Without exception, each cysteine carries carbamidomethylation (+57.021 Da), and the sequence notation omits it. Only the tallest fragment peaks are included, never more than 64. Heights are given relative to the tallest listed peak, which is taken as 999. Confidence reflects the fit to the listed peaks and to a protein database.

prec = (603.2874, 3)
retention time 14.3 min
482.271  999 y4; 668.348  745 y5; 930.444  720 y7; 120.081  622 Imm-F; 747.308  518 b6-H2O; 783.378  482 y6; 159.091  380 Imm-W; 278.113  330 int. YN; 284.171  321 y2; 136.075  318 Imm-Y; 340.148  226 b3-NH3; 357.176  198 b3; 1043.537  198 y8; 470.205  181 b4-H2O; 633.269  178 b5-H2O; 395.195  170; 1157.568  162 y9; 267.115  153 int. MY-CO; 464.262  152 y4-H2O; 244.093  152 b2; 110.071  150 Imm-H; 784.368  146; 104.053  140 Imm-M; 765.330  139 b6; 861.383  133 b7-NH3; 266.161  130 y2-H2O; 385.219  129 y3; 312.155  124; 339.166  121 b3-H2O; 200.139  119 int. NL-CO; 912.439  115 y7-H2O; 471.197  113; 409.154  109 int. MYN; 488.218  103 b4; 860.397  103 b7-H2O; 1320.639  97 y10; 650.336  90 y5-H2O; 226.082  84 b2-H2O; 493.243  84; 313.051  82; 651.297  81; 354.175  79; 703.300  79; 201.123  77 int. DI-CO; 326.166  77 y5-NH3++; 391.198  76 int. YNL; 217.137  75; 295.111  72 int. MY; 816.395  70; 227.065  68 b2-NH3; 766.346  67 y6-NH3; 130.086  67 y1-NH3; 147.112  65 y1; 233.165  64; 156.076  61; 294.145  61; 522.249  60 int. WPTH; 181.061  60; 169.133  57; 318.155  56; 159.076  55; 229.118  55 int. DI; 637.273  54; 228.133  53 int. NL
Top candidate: QDIMYNLFDWPTHK (prob. 99%)
Matched intensity: 86%; Bond coverage: 12 of 13; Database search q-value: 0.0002; Order not fixed by the main ion series: Q1-D2

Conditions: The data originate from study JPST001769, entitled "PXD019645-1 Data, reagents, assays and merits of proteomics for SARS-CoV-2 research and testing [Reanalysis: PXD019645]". Protein digestion was performed with trypsin. Acquisition was done on Orbitrap Fusion Lumos.